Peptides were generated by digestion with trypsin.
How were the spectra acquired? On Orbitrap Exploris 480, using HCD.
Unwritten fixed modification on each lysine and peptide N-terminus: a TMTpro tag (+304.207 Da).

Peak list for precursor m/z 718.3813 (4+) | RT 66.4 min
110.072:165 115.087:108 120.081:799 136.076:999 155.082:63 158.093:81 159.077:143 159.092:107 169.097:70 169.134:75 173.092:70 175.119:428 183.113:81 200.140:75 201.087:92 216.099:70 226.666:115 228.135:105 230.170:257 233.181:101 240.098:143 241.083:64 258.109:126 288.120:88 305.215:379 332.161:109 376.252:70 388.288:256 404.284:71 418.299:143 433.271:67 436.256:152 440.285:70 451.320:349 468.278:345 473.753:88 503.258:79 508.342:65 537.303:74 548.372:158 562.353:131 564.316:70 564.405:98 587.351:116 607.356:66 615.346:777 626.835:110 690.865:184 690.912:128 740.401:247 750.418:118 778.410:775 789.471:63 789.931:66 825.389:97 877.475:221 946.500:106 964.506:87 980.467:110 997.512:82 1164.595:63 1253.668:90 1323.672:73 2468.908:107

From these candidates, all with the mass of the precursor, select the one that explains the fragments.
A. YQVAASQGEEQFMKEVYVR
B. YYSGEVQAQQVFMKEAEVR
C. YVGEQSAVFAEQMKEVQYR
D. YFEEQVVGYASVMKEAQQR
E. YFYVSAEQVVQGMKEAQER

E, sequence YFYVSAEQVVQGMKEAQER. Matching b and y ions: 2 for A, 2 for B, 2 for C, 3 for D and 13 for E.

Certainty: 0.99
Ions assigned: 175.119 -> y1 | 503.258 -> y4 | 626.835 -> y8(2+) | 690.865 -> y9(2+) | 740.401 -> y10(2+) | 789.931 -> y11(2+) | 997.512 -> y15(2+) | 468.278 -> b1 | 615.346 -> b2 | 778.410 -> b3 | 877.475 -> b4 | 964.506 -> b5 | 1164.595 -> b7 | 158.093 -> y1-17 | 946.500 -> b5-18 | 440.285 -> a1 | 587.351 -> a2 | 750.418 -> a3 | 159.077 -> internal SA | 173.092 -> internal AE-28 | 200.140 -> internal QV-28 | 201.087 -> internal AE | 228.135 -> internal QV | 240.098 -> internal EQ-18 | 258.109 -> internal EQ | 288.120 -> internal SAE | 562.353 -> internal KE | 120.081 -> imm(F) | 136.076 -> imm(Y) | 305.215 -> intact tag